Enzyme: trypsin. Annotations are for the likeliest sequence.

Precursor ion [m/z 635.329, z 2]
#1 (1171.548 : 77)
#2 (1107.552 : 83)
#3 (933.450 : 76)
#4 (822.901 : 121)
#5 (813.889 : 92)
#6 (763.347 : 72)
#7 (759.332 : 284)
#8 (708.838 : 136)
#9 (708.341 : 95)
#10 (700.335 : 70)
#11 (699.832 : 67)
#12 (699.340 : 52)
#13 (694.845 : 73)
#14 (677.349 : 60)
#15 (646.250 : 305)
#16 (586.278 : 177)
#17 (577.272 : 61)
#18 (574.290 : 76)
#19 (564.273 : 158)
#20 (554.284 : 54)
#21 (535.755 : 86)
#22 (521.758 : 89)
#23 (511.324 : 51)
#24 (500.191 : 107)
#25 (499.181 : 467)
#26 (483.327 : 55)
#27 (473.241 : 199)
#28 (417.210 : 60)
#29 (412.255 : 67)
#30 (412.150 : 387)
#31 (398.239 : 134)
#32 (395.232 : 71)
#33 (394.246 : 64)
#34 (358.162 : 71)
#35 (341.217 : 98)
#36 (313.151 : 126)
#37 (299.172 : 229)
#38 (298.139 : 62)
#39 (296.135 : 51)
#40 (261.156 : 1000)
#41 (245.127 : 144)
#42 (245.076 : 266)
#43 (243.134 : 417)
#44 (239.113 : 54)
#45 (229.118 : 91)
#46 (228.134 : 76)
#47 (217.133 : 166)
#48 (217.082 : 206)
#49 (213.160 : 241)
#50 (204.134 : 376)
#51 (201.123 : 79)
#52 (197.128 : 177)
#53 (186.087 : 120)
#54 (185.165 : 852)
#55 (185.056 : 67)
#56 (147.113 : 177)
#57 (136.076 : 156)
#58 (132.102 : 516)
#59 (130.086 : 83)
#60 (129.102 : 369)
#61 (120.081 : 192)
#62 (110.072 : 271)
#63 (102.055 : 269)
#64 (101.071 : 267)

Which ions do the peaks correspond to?
147.113,y1 +K
204.134,y2 +G
261.156,y3 +G
412.150,y4 +C[+47.9847]
499.181,y5 +S
646.250,y6 +F
759.332,y7 +L
213.160,b2 +LV
341.217,b3 +Q
398.239,b4 +G
511.324,b5 +I
129.102,y1-18
130.086,y1-17
185.165,a2
483.327,a5
186.087,internal QG
228.134,internal VQ
299.172,internal QGI
412.255,internal QGIL
101.071,immonium Q
120.081,immonium F

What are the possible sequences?
LVQGILFSC[+47.9847]GGK - 90%

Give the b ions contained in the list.
b2, b3, b4 and b5.